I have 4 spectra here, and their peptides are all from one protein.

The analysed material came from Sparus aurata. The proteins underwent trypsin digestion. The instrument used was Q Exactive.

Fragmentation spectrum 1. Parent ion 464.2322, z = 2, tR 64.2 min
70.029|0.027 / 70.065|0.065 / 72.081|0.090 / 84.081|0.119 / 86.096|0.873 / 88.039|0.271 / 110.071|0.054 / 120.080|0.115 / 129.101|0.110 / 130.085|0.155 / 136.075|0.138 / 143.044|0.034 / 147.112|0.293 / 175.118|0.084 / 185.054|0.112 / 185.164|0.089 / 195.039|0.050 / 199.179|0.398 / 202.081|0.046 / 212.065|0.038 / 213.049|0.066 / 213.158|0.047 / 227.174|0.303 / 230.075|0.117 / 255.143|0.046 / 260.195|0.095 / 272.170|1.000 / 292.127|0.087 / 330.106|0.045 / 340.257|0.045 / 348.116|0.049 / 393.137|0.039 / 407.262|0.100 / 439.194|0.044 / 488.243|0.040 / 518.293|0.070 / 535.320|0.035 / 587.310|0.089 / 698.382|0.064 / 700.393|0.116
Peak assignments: immonium K-17 84.081 | immonium L/I 86.096 | a1 88.039 | immonium F 120.080 | y1-18 129.101 | y1-17 130.085 | immonium Y 136.075 | y1 147.112 | a2 202.081 | b2-18 212.065 | b2-17 213.049 | b2 230.075 | y2 260.195 | int. YQ 292.127 | b3 393.137 | y3 407.262 | int. YQF 439.194 | y4-17 518.293 | y4 535.320 | y5 698.382
ID: DNYQFLK
Conf.: very high, 99%
Apparently also in the isolation window: LLIVTDPR (2+), giving y1 175.118 | b2 227.174 | y2 272.170 | b3 340.257 | y4 488.243 | y5 587.310 | y6 700.393

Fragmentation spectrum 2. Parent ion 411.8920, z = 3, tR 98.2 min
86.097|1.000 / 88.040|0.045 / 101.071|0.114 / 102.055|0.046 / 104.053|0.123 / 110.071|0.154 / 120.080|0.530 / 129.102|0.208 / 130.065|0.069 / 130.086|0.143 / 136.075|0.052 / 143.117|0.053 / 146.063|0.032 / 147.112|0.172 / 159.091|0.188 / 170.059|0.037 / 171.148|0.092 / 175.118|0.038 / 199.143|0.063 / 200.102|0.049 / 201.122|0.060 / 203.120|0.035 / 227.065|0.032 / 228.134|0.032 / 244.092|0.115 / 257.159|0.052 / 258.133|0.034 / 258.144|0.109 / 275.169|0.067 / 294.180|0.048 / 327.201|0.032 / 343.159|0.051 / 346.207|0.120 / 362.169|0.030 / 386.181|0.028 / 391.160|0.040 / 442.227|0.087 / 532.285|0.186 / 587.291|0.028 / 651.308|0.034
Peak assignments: immonium L/I 86.097 | immonium D 88.040 | immonium Q 101.071 | immonium F 120.080 | y1-18 129.102 | y1-17 130.086 | y1 147.112 | immonium W 159.091 | a2 171.148 | b2 199.143 | int. AQ 200.102 | int. VQ 228.134 | int. QD 244.092 | y2-18 257.159 | y4-17(2+) 258.133 | y2-17 258.144 | y2 275.169 | b3 327.201 | int. VQD 343.159 | y3 346.207 | int. WAQ 386.181 | int. QDF 391.160 | b4 442.227 | y4 532.285
ID: VVQDFLWAQK
Conf.: very high, 99%

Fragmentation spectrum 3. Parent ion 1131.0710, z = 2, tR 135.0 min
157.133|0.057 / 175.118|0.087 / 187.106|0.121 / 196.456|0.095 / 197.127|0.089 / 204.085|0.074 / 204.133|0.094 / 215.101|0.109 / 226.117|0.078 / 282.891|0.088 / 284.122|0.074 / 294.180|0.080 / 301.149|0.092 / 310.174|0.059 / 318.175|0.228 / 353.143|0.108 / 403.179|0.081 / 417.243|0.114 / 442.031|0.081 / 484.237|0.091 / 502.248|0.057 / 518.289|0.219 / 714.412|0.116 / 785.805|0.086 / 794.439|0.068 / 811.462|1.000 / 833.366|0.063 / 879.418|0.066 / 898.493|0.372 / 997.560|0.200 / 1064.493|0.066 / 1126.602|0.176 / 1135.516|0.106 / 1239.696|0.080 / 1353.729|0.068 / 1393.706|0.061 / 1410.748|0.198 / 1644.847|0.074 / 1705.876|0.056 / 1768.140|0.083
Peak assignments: a2 187.106 | int. PV 197.127 | y2 204.133 | b2 215.101 | b3-18 284.122 | int. PPV 294.180 | y3-17 301.149 | y3 318.175 | int. SSLD 403.179 | y4 417.243 | b5-18 484.237 | b5 502.248 | y5 518.289 | y7 714.412 | y8-17 794.439 | y8 811.462 | b8-18 833.366 | y9 898.493 | y10 997.560 | y11 1126.602 | b11 1135.516 | y12 1239.696 | y13 1353.729 | y14 1410.748 | y16 1644.847
ID: DVSSLDSFGNLEVSPPVTVNGK
Conf.: very high, 99%

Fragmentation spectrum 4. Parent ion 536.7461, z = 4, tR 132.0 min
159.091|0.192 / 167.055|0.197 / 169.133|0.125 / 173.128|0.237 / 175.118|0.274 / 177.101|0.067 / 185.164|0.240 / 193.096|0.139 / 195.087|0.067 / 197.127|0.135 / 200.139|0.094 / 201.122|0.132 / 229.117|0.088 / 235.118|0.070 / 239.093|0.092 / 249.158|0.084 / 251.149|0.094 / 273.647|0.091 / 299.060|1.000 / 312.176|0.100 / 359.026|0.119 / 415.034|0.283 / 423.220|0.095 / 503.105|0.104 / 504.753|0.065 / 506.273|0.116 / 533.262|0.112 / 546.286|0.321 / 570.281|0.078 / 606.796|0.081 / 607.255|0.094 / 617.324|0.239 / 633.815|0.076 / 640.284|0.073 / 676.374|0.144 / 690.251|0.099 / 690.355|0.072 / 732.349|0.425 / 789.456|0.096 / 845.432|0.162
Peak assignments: immonium W 159.091 | y1 175.118 | y4(2+) 273.647 | y2 312.176 | y7(2+) 423.220 | y8(2+) 504.753 | y9(2+) 533.262 | y4 546.286 | y10(2+) 606.796 | y5 617.324 | b5 690.251 | y6 732.349 | y7 845.432
ID: WMQDELEFGYIDAPHHR
Conf.: very high, 99%

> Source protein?
protein-arginine deiminase (PADI1, A0A671YIK1).

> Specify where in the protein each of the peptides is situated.
DNYQFLK (343-349), WMQDELEFGYIDAPHHR (375-391), DVSSLDSFGNLEVSPPVTVNGK (428-449), VVQDFLWAQK (474-483).

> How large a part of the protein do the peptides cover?
Coverage by residue: 56 of 696 (8%).